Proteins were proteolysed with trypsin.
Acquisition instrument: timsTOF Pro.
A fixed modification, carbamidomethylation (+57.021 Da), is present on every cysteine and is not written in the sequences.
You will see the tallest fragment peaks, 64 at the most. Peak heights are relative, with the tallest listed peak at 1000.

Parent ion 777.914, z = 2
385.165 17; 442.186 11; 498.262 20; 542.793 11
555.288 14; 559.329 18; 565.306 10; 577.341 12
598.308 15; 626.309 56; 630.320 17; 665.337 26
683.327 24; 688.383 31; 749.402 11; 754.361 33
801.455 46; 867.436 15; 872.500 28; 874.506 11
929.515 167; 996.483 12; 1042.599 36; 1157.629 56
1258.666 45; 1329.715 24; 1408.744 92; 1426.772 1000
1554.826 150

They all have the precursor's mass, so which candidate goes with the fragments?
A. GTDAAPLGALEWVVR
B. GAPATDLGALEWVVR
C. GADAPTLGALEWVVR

The answer is GAPATDLGALEWVVR, option B.

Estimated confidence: almost certain
Marked peaks: 559.329 is y4; 626.309 is b7; 665.337 is b8-H2O; 683.327 is b8; 688.383 is y5; 749.402 is y14 2+; 754.361 is b9; 801.455 is y6; 867.436 is b10; 872.500 is y7; 929.515 is y8; 996.483 is b11; 1042.599 is y9; 1157.629 is y10; 1258.666 is y11; 1329.715 is y12; 1408.744 is y13-H2O; 1426.772 is y13; 1554.826 is p